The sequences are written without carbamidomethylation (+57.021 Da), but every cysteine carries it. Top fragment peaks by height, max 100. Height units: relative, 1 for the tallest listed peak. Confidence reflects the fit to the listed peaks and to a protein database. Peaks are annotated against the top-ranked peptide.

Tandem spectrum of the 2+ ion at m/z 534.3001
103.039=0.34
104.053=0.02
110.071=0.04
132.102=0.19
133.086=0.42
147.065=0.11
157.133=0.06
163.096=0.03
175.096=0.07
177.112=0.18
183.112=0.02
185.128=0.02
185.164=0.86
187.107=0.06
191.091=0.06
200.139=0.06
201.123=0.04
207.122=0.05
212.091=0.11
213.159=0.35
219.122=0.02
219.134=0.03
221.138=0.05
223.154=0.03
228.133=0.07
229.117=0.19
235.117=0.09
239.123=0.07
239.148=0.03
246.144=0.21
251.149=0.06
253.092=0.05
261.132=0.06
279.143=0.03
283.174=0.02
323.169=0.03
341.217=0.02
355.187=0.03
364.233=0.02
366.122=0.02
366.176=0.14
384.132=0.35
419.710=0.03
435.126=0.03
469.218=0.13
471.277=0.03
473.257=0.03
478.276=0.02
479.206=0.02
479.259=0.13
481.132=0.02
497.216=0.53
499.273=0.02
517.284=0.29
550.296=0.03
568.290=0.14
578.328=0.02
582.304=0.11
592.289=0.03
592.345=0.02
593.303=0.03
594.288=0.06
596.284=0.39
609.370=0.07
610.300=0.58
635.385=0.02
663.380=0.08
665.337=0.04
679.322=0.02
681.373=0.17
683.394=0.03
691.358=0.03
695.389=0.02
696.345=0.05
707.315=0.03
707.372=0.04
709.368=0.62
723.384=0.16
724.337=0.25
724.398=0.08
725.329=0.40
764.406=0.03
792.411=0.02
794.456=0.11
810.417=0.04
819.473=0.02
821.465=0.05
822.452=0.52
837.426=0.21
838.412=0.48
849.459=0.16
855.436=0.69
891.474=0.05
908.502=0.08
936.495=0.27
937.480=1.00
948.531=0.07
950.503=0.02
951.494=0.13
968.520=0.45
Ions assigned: 132.102 is y1 +L, 246.144 is y2 +N, 609.370 is y5 +HIL, 724.398 is y6 +D, 855.436 is y7 +M, 968.520 is y8 +L, 213.159 is b2 +VL, 596.284 is b5 +MDH, 709.368 is b6 +I, 355.187 is b6^2, 822.452 is b7 +L, 936.495 is b8 +N, 228.133 is y2-H2O, 229.117 is y2-NH3, 341.217 is y3-H2O, 592.345 is y5-NH3, 707.372 is y6-NH3, 837.426 is y7-H2O, 838.412 is y7-NH3, 419.710 is y7-NH3^2, 950.503 is y8-H2O, 951.494 is y8-NH3, 691.358 is b6-H2O, 185.164 is a2, 568.290 is a5, 681.373 is a6, 794.456 is a7, 908.502 is a8, 223.154 is int(HI-CO), 251.149 is int(HI), 253.092 is int(DH), 364.233 is int(HIL), 366.176 is int(DHI), 384.132 is int(MDH), 478.276 is int(HILN), 479.259 is int(DHIL), 497.216 is int(LMDH), 104.053 is immonium M, 110.071 is immonium H
Best match: VLMDHILNL
Est. probability: 99%
Modifications: none | Calculated mass: 1066.5845 Da | Matched intensity: 56% | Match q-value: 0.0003 | Protein match: Inhibitor of nuclear factor kappa-B kinase subunit alpha (CHUK, O15111)

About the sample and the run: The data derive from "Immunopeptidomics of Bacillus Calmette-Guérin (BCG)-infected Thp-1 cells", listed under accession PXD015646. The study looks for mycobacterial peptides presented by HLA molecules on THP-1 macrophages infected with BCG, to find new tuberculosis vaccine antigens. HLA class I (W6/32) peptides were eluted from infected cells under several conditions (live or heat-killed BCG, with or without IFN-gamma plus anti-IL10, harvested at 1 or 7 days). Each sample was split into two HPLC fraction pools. Experimental condition: organism: Homo sapiens infected with Mycobacterium bovis BCG; strain: THP-1; material: macrophage-like cells (PMA-differentiated); treatment: infection with BCG-GFP; extract: HLA class I-bound peptides (W6/32 immunoprecipitation); fraction: pooled odd HPLC fractions. Undigested sample; no protease applied. Measurements were performed with Orbitrap Fusion Lumos as the instrument.